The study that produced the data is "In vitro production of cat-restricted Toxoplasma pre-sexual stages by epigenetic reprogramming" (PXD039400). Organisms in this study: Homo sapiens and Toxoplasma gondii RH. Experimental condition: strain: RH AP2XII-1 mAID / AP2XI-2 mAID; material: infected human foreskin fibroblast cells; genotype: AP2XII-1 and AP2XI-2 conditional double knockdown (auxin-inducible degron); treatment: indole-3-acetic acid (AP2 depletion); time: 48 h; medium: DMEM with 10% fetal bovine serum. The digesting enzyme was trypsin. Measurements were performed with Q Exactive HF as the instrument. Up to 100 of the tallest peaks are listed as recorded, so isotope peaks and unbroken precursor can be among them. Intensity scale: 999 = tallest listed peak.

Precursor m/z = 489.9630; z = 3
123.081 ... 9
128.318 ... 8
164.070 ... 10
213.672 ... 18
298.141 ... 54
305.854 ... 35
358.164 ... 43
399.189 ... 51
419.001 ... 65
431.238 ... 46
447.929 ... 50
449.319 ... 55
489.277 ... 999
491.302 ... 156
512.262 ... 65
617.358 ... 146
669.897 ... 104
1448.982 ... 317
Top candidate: TPEALLLLEDLLK (90%)
Modified residues: none
Mass error: +5.2 ppm
Backbone bonds with an ion: 3 of 12
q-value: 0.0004
From protein: Transmembrane protein (BN1205_056640, V4ZDB4)
Protein positions: 598-610
Organism: Toxoplasma gondii
Observed mass: 1466.867 Da
Explained peaks:
mz,ion
298.141,internal-PEA
358.164,internal-LED
399.189,b(4)
512.262,b(5)
617.358,y(5)